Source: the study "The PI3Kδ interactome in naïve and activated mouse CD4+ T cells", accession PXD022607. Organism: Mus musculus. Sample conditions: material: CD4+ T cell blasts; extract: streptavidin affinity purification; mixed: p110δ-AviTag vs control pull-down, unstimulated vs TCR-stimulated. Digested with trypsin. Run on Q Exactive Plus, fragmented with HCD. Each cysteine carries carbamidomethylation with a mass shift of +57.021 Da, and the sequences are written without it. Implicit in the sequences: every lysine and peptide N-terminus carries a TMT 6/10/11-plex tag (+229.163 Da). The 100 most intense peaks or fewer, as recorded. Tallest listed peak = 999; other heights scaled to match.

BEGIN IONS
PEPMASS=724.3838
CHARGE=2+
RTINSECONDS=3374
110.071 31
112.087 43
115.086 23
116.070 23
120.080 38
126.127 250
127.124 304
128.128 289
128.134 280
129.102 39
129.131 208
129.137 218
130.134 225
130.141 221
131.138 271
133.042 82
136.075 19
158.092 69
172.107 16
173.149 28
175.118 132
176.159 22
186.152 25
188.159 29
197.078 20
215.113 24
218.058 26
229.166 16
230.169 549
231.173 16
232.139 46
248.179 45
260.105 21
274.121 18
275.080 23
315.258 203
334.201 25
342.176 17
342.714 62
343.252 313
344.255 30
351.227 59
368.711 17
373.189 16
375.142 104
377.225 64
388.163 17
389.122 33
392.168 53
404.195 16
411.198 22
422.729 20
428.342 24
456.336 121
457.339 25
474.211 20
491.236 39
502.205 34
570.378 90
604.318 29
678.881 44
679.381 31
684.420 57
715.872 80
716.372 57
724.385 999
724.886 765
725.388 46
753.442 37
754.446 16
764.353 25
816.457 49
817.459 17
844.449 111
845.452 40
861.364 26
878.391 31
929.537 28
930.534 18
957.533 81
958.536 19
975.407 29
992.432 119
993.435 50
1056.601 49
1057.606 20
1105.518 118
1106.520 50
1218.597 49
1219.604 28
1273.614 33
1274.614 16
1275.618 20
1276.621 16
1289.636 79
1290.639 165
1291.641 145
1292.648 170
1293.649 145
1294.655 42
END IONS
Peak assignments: imm. R-NH3 = 112.087, reporter ion = 126.127, reporter ion = 127.124, reporter ion = 128.128, reporter ion = 128.134, reporter ion = 129.131, reporter ion = 129.137, reporter ion = 130.134, reporter ion = 130.141, reporter ion = 131.138, imm. C(cam) = 133.042, y1-NH3 = 158.092, y1 = 175.118, y2-NH3 = 215.113, internal CG = 218.058, cleaved tag = 230.169, cleaved tag+i = 231.173, y2 = 232.139, internal VC = 260.105, internal CL = 274.121, internal NC = 275.080, a1 = 315.258, internal INN = 342.176, b1 = 343.252, b1+i = 344.255, internal CLV = 373.189, y3-NH3 = 375.142, internal NCL = 388.163, internal NNC = 389.122, y3 = 392.168, a2 = 428.342, b2 = 456.336, b2+i = 457.339, y4-NH3 = 474.211, y4 = 491.236, internal INNC = 502.205, b3 = 570.378, y5 = 604.318, b4 = 684.420, p-NH3²⁺ = 715.872, p-NH3²⁺+i = 716.372, p²⁺ = 724.385, p²⁺+i = 724.886, p²⁺+2i = 725.388, y6 = 764.353, a5 = 816.457, a5+i = 817.459, b5 = 844.449, b5+i = 845.452, y7-NH3 = 861.364, y7 = 878.391, a6 = 929.537, a6+i = 930.534, b6 = 957.533, b6+i = 958.536, y8-NH3 = 975.407, y8 = 992.432, y8+i = 993.435, b7 = 1056.601, b7+i = 1057.606, y9 = 1105.518, y9+i = 1106.520
Peptide call: LINNCLVCGR
Confidence: 99%
Mods: only the fixed ones
Chemical formula: C57[13C]4H107N18[15N]O17S2
Monoisotopic mass: 1446.7638 Da
Matched intensity: 81%
Backbone bonds with an ion: 9 of 9
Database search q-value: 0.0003
Taxon: Mus musculus
Precursor neutral mass: 1446.753 Da